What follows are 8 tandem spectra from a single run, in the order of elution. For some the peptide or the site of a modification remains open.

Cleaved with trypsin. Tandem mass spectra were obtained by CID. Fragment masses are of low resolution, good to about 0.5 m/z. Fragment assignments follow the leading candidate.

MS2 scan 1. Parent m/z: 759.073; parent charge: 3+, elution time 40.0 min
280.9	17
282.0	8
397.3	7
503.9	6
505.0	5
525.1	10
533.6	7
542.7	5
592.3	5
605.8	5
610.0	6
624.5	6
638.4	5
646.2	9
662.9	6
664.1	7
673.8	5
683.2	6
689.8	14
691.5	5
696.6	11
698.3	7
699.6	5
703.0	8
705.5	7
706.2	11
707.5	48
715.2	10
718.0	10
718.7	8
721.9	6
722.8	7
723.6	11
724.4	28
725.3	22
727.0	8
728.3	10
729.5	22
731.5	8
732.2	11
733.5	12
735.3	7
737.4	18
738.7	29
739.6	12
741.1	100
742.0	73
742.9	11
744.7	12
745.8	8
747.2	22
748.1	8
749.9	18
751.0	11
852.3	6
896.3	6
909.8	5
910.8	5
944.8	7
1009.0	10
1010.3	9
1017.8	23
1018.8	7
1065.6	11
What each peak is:
| m/z | ion |
|---|---|
| 397.3 | y3 +HIK |
| 896.3 | y8 |
| 605.8 | y11++ +AEN |
| 1017.8 | y20++ |
| 1065.6 | b11 |
| 533.6 | b11++ |
Proposed peptide: [+57.0215]-LASQAKPAAVAAENEEIGAHIK (very low)
Neutral mass: 2274.197 Da

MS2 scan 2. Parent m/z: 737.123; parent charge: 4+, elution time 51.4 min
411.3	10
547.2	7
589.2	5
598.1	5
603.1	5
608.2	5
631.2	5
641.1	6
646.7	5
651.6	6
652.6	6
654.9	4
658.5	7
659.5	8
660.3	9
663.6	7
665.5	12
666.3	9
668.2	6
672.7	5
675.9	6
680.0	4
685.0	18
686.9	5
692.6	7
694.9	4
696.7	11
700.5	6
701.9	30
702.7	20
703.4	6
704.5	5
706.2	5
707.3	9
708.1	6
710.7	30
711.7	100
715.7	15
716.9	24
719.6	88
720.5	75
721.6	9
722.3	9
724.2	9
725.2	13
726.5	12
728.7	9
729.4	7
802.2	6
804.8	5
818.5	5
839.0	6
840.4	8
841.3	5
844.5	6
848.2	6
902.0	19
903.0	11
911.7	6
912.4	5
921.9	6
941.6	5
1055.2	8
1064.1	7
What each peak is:
| m/z | ion |
|---|---|
| 411.3 | b7++ |
| 660.3 | b12++ |
| 665.5 | b18+++ |
| 701.9 | b13-H2O++ |
Proposed peptide: ALDHLRN[+0.9840]GVDINTC[+57.0215]NQNGLNGLHLASK (low); or ALDHLRNGVDINTC[+57.0215]NQNGLN[+0.9840]GLHLASK (very low)
The doubt is over which residue is modified.
Neutral mass: 2944.463 Da

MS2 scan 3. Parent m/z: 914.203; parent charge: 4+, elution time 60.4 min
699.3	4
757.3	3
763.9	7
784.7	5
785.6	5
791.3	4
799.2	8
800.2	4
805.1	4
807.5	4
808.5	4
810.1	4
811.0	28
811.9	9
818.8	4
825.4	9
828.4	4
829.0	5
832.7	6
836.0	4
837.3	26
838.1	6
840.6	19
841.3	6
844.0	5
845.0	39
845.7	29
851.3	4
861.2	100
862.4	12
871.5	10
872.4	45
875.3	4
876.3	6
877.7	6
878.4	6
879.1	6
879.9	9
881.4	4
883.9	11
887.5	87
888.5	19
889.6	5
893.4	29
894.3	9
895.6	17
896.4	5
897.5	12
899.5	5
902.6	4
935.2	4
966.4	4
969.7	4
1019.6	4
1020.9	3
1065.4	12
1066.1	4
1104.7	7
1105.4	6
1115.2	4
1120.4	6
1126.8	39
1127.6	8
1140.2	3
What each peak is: none
Proposed peptide: no peptide assigned
Neutral mass: 3652.783 Da

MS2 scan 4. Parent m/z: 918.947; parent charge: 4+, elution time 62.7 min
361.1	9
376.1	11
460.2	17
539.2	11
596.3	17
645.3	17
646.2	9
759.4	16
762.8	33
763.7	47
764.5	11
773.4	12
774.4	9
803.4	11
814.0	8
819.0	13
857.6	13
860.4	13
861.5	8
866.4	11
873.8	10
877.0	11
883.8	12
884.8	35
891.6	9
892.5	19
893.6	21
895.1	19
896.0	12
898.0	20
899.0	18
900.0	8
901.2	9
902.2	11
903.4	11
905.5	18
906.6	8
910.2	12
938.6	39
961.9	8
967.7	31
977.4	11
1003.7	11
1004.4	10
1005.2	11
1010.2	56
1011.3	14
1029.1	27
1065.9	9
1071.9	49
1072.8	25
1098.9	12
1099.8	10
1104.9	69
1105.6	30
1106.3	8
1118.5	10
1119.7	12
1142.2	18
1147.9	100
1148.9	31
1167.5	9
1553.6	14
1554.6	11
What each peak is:
| m/z | ion |
|---|---|
| 361.1 | y3 +EGR |
| 460.2 | y4 +V |
| 645.3 | y6 +GQ |
| 773.4 | y7 +Q |
| 860.4 | y8 +S |
| 1065.9 | y19++ |
| 596.3 | b10++ |
| 892.5 | b15++ |
| 857.6 | b22+++ |
| 938.6 | b24+++ +NE |
| 967.7 | b25+++ +S |
| 1010.2 | b26+++ +Q |
| 1071.9 | b28+++ +GQ |
| 1104.9 | b29+++ +V |
| 1147.9 | b30+++ +E |
| 1106.3 | y29-H2O+++ |
| 646.2 | y6 isotope |
| 861.5 | y8 isotope |
Proposed peptide: KPLN[+0.9840]FHNLPEHVDQLLQVDSEDNESQGQVEGR (very low); or KPLNFHN[+0.9840]LPEHVDQLLQVDSEDNESQGQVEGR (very low); or KPLNFHNLPEHVDQLLQVDSEDNESQGQVEGR selected as M+1 (very low)
Neutral mass: 3671.759 Da

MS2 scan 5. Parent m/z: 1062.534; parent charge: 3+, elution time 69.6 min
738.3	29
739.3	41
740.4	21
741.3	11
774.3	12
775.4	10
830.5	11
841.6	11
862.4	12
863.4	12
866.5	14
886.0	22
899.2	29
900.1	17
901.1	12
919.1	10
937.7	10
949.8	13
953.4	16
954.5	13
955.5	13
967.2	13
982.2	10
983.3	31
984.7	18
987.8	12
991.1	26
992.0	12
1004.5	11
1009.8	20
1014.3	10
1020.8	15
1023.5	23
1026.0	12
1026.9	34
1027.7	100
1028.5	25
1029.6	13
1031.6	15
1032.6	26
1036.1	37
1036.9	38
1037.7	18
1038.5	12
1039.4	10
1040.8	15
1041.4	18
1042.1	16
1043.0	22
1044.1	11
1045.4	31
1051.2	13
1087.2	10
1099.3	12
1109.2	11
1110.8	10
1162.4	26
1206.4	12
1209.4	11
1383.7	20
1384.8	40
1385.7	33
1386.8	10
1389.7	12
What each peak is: none
Proposed peptide: none found
Neutral mass: 3184.580 Da

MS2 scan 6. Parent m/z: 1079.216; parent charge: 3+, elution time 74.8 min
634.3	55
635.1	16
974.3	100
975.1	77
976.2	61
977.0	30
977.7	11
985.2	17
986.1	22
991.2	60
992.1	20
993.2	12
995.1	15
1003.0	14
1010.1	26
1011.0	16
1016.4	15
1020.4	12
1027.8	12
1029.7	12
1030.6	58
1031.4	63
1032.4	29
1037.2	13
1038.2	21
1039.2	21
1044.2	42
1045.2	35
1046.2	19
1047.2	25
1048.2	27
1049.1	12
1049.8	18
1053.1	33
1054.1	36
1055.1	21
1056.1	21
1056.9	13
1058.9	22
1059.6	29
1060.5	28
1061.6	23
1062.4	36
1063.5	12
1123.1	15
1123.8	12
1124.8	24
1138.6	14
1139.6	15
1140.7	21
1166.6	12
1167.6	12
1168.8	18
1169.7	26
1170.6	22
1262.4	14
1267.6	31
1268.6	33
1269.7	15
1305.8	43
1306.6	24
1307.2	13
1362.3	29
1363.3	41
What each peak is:
| m/z | ion |
|---|---|
| 1267.6 | y13 |
| 634.3 | y13++ |
| 995.1 | y19++ |
| 1262.4 | y23++ |
| 1305.8 | y24++ +S |
| 1362.3 | y25++ +L |
| 985.2 | b17++ |
| 1139.6 | b20++ +PPD |
Proposed peptide: QAEAILSNQEYTLAH[+57.0215]LEPPDSLAAAEAGIR (very low); or QAEAILSNQE[+57.0215]YTLAHLEPPDSLAAAEAGIR (very low); or QAEAILSNQEYTLAHLE[+57.0215]PPDSLAAAEAGIR (very low)
The doubt is over which residue is modified.
Neutral mass: 3234.626 Da

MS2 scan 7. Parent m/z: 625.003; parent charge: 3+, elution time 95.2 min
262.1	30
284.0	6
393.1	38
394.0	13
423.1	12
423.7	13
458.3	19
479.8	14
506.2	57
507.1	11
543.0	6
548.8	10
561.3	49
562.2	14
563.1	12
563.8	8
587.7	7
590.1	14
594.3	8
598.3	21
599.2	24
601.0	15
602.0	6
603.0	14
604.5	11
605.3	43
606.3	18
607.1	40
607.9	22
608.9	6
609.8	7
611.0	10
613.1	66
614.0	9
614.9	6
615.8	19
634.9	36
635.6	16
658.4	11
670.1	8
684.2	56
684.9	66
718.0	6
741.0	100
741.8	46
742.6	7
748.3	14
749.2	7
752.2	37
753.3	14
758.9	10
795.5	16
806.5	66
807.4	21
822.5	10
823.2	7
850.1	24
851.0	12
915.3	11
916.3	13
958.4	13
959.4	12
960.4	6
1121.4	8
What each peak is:
| m/z | ion |
|---|---|
| 262.1 | y2 +SR |
| 393.1 | y3 +M |
| 506.2 | y4 +I |
| 605.3 | y5 +V |
| 752.2 | y6 +F |
| 915.3 | y7 +Y |
| 795.5 | y13++ |
| 284.0 | b2 +[+57.0215]-II |
| 748.3 | b6 |
| 423.1 | b7++ +P |
| 958.4 | b8 +L |
| 479.8 | b8++ |
| 1121.4 | b9 +Y |
| 561.3 | b9++ |
| 634.9 | b10++ +F |
| 684.2 | b11++ +V |
| 741.0 | b12++ +I |
| 806.5 | b13++ +M |
| 850.1 | b14++ +S |
| 458.3 | y7++ or a4 |
| 394.0 | y3 isotope |
| 507.1 | y4 isotope |
| 606.3 | y5 isotope |
| 749.2 | b6 isotope |
| 753.3 | y6 isotope |
Proposed peptide: [+57.0215]-IITTDFPLYFVIMSR (moderate)
Neutral mass: 1871.987 Da

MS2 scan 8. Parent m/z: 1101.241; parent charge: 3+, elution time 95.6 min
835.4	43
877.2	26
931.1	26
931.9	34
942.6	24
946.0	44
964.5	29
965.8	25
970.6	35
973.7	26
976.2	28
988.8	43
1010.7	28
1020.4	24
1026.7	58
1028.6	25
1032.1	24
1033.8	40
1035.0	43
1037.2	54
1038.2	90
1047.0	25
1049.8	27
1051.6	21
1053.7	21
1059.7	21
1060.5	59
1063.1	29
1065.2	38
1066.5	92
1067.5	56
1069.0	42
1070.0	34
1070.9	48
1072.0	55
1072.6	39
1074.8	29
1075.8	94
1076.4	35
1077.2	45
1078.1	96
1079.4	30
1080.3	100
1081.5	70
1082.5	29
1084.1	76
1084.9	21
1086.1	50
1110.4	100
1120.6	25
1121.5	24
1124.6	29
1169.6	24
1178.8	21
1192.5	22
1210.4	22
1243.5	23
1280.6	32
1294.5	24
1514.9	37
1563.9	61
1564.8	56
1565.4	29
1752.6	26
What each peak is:
| m/z | ion |
|---|---|
| 835.4 | y7 |
| 1077.2 | y9 +LE |
| 931.9 | y17++ |
| 1037.2 | b10 |
| 1563.9 | b30++ |
Proposed peptide: LINNAITALLSQEGDVVASNAELESQFQAVR selected as M+1 (very low); or LINNAITALLSQ[+0.9840]EGDVVASNAELESQFQAVR (very low); or LINN[+0.9840]AITALLSQEGDVVASNAELESQFQAVR (very low); or LIN[+0.9840]NAITALLSQEGDVVASNAELESQFQAVR (very low)
Neutral mass: 3300.701 Da (M+1 peak)